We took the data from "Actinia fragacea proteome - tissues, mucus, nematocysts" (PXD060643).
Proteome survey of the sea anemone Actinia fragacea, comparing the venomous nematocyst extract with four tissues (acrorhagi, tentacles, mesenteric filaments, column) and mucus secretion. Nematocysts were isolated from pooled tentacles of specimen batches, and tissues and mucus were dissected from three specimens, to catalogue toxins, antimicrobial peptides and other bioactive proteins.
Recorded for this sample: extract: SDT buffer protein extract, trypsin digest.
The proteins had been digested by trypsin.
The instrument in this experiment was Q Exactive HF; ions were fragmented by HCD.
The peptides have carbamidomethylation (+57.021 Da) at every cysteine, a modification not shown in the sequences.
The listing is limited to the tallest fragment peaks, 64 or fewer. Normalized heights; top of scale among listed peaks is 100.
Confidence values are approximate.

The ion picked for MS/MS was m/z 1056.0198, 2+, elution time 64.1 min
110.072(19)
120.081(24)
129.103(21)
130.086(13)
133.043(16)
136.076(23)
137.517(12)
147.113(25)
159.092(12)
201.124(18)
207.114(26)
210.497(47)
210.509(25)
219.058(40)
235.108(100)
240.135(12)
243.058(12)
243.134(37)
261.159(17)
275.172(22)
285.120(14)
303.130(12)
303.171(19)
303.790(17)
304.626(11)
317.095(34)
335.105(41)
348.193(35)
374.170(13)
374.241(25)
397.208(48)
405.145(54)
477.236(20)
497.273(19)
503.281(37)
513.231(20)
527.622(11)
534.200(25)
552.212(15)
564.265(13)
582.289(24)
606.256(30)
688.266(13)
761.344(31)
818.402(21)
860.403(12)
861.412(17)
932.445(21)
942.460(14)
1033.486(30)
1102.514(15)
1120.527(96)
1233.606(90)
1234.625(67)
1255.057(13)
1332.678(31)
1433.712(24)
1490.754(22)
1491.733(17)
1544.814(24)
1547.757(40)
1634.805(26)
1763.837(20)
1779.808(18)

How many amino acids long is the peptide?
19 amino acid residues.

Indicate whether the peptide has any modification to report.
No.

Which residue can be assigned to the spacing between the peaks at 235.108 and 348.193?
Observed 113.085, residue mass 113.084, matched to leucine or isoleucine (L/I).

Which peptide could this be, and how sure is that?
SFIESGGTVLSTNWEEVQK
How sure: confident, 99%
Other possibilities: none found

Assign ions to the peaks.
* 235.108 = b(2)
* 1120.527 = y(9)
* 1233.606 = y(10)
* 1547.757 = y(14)
* 503.281 = y(4)
* 243.134 = IE internal
* 348.193 = b(3)
* 761.344 = b(8)-H2O
* 1332.678 = y(11)
* 1033.486 = y(8)
* 1634.805 = y(15)
* 207.114 = a(2)
* 374.241 = y(3)
* 147.113 = y(1)
* 1433.712 = y(12)
* 120.081 = F immonium
* 275.172 = y(2)
* 1490.754 = y(13)
* 932.445 = y(7)
* 818.402 = y(6)
* 129.103 = y(1)-H2O
* 1763.837 = y(16)
* 477.236 = b(4)
* 201.124 = TV internal
* 261.159 = FI internal
* 1102.514 = y(9)-H2O
* 285.120 = STN-H2O internal
* 564.265 = b(5)
* 130.086 = y(1)-NH3
* 860.403 = b(9)-H2O
* 303.130 = STN internal
* 159.092 = W immonium

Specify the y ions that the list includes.
y1, y2, y3, y4, y6, y7, y8, y9, y10, y11, y12, y13, y14, y15 and y16.

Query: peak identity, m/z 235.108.
m/z 235.108 = b(2); the first 2 residues (SF), charge 1+.

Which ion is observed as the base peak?
The ion observed at m/z 235.108 is b(2). It represents the first 2 residues (SF), charge 1+.